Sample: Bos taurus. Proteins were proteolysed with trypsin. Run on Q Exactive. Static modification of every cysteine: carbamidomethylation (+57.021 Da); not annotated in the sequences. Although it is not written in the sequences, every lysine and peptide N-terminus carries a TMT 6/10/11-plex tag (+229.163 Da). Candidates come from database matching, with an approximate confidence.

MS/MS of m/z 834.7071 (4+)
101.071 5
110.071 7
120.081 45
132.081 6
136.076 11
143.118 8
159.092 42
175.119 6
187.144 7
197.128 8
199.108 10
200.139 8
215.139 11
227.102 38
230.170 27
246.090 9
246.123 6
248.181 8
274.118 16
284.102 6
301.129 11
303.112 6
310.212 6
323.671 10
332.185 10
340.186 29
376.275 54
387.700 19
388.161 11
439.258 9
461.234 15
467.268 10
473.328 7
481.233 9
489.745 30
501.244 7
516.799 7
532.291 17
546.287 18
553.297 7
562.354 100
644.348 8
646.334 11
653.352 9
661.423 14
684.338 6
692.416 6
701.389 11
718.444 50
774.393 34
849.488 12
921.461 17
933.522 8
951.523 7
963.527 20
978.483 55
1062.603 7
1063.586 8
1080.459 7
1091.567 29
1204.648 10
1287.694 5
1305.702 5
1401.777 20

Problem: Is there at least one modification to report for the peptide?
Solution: Yes. What should be reported: oxidation on W13.

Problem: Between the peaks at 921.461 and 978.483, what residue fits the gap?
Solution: The interval measures 57.022 and matches glycine (G), residue mass 57.021.

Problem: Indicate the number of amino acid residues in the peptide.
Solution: 25 residues.

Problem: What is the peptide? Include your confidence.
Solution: SSQNQFGILTLSW(+15.99)NIPELVNMGVWK (strong, 90%)

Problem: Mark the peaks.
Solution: 376.275 (y1), 562.354 (y2), 661.423 (y3), 718.444 (y4), 849.488 (y5), 963.527 (y6), 1062.603 (y7), 1401.777 (y10), 701.389 (y10^2), 532.291 (b3), 646.334 (b4), 774.393 (b5), 921.461 (b6), 978.483 (b7), 1091.567 (b8), 1204.648 (b9), 1305.702 (b10), 644.348 (y9-17^2), 1287.694 (b10-18), 187.144 (int(LT-28)), 197.128 (int(LT-18)), 199.108 (int(PE-28)), 215.139 (int(LT)), 227.102 (int(PE)), 246.090 (int(NM)), 303.112 (int(NMG)), 340.186 (int(IPE)), 439.258 (int(PELV)), 553.297 (int(PELVN)), 684.338 (int(PELVNM)), 101.071 (Imm-Q), 120.081 (Imm-F), 159.092 (Imm-W), 230.170 (intact tag)

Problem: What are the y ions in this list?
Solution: y1, y2, y3, y4, y5, y6, y7 and y10.

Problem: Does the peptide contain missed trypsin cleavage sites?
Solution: Missed cleavages: none.

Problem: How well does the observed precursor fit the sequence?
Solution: We calculate m/z 834.7020, so the error is +6.1 ppm.